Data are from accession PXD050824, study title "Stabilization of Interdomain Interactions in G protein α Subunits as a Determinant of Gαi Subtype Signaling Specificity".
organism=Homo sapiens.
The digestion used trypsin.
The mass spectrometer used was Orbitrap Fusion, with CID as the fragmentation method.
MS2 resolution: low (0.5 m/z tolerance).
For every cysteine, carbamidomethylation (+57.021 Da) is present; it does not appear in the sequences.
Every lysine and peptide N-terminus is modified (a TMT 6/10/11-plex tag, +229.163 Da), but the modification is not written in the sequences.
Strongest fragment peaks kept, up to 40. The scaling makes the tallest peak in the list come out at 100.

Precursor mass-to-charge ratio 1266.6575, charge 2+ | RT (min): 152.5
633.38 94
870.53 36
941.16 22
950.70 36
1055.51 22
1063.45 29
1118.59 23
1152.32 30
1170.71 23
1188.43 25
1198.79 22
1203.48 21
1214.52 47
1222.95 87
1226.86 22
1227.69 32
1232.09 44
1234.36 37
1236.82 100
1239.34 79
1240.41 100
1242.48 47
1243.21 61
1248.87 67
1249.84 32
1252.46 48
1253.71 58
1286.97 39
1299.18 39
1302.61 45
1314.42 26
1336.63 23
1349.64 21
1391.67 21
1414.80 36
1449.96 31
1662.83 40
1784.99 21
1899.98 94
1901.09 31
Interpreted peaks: 633.38 y_5, 1118.59 y_9, 1662.83 y_14, 870.53 b_5, 1198.79 b_8, 1414.80 b_10, 1784.99 b_13, 1899.98 b_14, 950.70 b_14(2+), 1170.71 a_8, 1901.09 b_14 isotope
Sequence: IRELESQISELQEDLESER
Match confidence: fairly high, 90%
Molecular formula: C103[13C]4H179N28[15N]O41 | Precursor error: +3.4 ppm | Backbone bonds with an ion: 5 of 18 | Source protein: Myosin-9 (MYH9, P35579) | Neutral mass: 2531.300 Da | Stretches of unproven order: I1-E5, S6-I8, S9-E10, L11-E13, L15-R19